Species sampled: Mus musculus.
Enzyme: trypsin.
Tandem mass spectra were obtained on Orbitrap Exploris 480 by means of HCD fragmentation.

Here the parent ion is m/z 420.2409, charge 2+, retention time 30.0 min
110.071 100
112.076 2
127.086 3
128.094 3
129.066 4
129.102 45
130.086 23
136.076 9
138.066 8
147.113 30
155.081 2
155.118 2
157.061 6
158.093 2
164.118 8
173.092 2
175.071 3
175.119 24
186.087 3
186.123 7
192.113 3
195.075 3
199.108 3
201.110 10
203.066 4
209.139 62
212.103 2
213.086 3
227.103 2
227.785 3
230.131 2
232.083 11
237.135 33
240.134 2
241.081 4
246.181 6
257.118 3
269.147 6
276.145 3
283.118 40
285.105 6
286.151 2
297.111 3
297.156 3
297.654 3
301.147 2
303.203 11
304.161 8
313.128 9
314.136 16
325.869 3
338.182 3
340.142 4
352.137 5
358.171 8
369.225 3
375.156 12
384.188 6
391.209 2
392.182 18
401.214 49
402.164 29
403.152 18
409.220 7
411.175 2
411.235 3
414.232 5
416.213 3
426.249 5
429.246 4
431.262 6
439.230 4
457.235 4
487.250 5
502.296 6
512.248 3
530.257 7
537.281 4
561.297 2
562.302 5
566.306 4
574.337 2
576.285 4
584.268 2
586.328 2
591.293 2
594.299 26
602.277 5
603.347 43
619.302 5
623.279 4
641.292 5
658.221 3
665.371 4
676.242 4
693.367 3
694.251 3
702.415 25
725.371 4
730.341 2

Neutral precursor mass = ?
838.467 Da, i.e. (m/z − 1.00728) × 2.

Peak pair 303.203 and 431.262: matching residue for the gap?
Difference 128.059, in line with glutamine (Q) (residue mass 128.059).

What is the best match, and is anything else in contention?
1. HVTAQGVK, very high, 99%

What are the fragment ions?
y(1): 147.113
y(2): 246.181
y(3): 303.203
y(4): 431.262
y(5): 502.296
y(6): 603.347
y(7): 702.415
b(2): 237.135
b(3): 338.182
b(4): 409.220
b(5): 537.281
b(6): 594.299
b(6)^2+: 297.654
b(7): 693.367
y(1)-18: 129.102
y(1)-17: 130.086
y(4)-17: 414.232
b(4)-18: 391.209
b(6)-18: 576.285
a(2): 209.139
a(6): 566.306
a(7): 665.371
prec-18^2+: 411.235
int(TA-18): 155.081
int(QG-28): 158.093
int(TA): 173.092
int(QG): 186.087
int(TAQG): 358.171
imm(H): 110.071
Looks chimeric with: GKETADQEPER/3 at m/z 420.53, with y(1) 175.119, b(2) 186.123, y(2) 304.161, y(3) 401.214, b(4) 416.213, b(5) 487.250, y(4) 530.257, b(6) 602.277, b(7) 730.341